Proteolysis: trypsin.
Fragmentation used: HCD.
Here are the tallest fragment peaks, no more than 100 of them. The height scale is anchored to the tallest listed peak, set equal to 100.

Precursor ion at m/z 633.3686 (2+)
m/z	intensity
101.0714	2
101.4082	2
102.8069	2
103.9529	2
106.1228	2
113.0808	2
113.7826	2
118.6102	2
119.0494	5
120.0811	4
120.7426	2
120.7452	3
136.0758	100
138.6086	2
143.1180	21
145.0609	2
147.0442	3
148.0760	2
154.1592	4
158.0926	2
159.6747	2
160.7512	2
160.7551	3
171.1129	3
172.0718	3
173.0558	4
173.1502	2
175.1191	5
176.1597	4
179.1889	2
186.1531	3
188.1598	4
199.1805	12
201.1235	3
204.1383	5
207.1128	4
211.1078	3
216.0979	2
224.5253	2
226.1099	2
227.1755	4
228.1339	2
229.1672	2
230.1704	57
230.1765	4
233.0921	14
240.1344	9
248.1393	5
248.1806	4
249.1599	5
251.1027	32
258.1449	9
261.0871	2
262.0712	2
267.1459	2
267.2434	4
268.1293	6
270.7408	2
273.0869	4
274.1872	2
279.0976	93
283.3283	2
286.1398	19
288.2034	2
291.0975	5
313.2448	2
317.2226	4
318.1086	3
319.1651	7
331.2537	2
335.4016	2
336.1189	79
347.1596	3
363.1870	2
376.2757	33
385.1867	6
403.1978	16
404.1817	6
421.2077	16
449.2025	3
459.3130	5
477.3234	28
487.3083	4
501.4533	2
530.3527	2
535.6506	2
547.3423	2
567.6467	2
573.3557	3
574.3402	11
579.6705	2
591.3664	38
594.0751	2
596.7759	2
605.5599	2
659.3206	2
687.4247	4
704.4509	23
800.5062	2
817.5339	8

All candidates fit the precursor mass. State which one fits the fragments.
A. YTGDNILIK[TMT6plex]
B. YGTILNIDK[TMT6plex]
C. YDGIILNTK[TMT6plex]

C; YDGIILNTK[TMT6plex].

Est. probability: 99%
Peak identities: 136.0758 -> immonium Y, 143.1180 -> internal GI-CO, 145.0609 -> internal DG-CO, 171.1129 -> internal GI, 173.0558 -> internal DG, 199.1805 -> internal II-CO, 216.0979 -> internal NT, 227.1755 -> internal II, 228.1339 -> internal LN, 230.1704 -> whole tag, 251.1027 -> a2+, 261.0871 -> b2-H2O+, 279.0976 -> b2+, 286.1398 -> internal DGI, 318.1086 -> b3-H2O+, 336.1189 -> b3+, 376.2757 -> y1+, 421.2077 -> a4+, 449.2025 -> b4+, 459.3130 -> y2-H2O+, 477.3234 -> y2+, 573.3557 -> y3-H2O+, 574.3402 -> y3-NH3+, 591.3664 -> y3+, 687.4247 -> y4-NH3+, 704.4509 -> y4+, 800.5062 -> y5-NH3+, 817.5339 -> y5+